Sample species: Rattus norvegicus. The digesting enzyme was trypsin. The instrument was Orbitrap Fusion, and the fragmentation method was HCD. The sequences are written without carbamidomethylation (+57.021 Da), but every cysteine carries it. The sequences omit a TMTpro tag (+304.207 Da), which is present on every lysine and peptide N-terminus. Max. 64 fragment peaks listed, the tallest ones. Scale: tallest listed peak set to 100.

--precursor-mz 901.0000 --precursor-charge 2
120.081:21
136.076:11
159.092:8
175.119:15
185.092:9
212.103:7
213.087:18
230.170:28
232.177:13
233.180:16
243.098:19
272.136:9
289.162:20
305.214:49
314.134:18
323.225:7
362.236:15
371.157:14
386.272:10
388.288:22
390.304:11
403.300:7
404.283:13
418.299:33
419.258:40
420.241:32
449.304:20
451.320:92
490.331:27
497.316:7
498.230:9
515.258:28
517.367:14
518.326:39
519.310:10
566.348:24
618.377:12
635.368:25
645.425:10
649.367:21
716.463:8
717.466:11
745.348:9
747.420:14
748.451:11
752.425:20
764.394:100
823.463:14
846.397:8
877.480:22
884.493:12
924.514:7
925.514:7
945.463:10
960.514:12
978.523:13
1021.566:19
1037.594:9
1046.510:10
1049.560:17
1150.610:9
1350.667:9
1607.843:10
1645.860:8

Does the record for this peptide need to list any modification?
None.

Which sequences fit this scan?
GGVMDITAWDK [fairly confident, 90%]

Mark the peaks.
159.09 [imm. W], 305.21 [cleaved tag], 362.24 [b1], 419.26 [b2], 451.32 [y1], 490.33 [a3], 518.33 [b3], 566.35 [y2], 649.37 [b4], 752.43 [y3], 764.39 [b5], 823.46 [y4], 877.48 [b6], 924.51 [y5], 925.51 [y5+i], 960.51 [b7-H2O], 978.52 [b7], 1021.57 [a8], 1037.59 [y6], 1049.56 [b8], 1350.67 [b10]

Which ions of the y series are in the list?
y1, y2, y3, y4, y5 and y6.

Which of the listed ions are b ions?
b1, b2, b3, b4, b5, b6, b7, b8 and b10.